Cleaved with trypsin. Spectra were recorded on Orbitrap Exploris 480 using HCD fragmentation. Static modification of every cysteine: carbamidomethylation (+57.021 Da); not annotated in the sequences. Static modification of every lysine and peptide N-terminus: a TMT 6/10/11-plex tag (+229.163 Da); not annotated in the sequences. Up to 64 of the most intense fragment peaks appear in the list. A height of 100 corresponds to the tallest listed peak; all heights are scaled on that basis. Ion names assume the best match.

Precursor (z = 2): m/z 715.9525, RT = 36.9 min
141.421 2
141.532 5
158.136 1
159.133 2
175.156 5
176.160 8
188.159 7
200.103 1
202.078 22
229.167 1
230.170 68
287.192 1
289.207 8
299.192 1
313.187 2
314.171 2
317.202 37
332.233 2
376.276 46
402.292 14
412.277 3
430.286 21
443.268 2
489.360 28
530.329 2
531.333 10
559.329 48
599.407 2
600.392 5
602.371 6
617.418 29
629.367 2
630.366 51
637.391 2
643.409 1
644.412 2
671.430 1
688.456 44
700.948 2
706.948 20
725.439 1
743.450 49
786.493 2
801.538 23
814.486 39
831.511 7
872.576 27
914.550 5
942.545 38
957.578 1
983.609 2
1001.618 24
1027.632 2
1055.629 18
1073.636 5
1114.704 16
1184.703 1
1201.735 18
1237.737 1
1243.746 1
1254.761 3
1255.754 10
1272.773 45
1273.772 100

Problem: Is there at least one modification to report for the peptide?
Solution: Negative.

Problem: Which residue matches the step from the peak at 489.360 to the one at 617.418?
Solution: Observed 128.058, residue mass 128.059, matched to glutamine (Q).

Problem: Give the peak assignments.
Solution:
376.276  y1
489.360  y2
617.418  y3
688.456  y4
801.538  y5
872.576  y6
1001.618  y7
1114.704  y8
317.202  b1
430.286  b2
559.329  b3
630.366  b4
743.450  b5
814.486  b6
942.545  b7
1055.629  b8
599.407  y3-18
600.392  y3-17
671.430  y4-17
983.609  y7-18
412.277  b2-18
725.439  b5-18
289.207  a1
402.292  a2
531.333  a3
602.371  a4
786.493  a6
914.550  a7
1027.632  a8
706.948  precursor-18^2
200.103  internal AQ
313.187  internal LAQ
314.171  internal IEA
230.170  tag ion

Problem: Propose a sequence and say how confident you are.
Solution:
1. SIEALAQLK, 0.99

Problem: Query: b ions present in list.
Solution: b1, b2, b3, b4, b5, b6, b7 and b8.

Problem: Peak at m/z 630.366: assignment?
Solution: You are looking at b4 at m/z 630.366, which corresponds to the first 4 residues (SIEA), charge 1+.

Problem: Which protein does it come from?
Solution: Phage-shock protein (AOB46_13955, A0A0N0IVF9, Chryseobacterium indologenes), residues 43 to 51.